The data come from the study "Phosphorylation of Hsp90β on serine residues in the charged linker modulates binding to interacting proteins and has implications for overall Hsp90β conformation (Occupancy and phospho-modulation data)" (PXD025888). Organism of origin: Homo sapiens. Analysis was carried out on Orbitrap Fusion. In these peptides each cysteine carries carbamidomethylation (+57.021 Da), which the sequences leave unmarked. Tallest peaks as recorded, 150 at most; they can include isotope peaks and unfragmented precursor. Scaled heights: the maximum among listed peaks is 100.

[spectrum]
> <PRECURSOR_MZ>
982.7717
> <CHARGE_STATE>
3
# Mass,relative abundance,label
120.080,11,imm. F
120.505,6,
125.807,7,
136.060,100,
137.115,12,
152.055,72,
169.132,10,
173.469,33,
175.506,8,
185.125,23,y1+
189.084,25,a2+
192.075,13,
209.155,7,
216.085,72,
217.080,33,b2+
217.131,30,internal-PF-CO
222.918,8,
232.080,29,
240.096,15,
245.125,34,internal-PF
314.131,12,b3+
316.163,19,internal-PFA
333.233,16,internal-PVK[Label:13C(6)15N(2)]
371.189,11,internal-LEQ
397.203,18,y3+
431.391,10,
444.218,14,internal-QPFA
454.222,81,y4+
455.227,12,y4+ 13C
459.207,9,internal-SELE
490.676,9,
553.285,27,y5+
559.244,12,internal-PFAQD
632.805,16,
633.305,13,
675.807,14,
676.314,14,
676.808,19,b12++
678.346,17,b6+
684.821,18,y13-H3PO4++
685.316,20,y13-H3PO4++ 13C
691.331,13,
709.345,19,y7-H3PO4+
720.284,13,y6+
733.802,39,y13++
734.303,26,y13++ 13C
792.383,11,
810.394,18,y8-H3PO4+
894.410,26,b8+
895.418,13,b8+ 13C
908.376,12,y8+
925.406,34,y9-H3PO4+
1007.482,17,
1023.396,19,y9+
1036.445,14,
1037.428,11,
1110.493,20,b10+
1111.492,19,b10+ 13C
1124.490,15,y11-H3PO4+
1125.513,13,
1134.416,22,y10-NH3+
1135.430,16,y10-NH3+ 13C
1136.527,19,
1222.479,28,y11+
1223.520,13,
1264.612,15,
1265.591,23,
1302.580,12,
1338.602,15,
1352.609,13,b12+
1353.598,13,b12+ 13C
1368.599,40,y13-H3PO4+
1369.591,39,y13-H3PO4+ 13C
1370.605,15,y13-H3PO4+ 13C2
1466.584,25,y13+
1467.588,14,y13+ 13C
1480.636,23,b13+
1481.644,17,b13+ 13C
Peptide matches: {"SEPVK[Label:13C(6)15N(2)]EESSELEQPFAQDTSS[Phospho]VGPDR[Label:13C(6)15N(4)]": "75%", "SEPVK[Label:13C(6)15N(2)]EESSELEQPFAQDTS[Phospho]SVGPDR[Label:13C(6)15N(4)]": "25%"}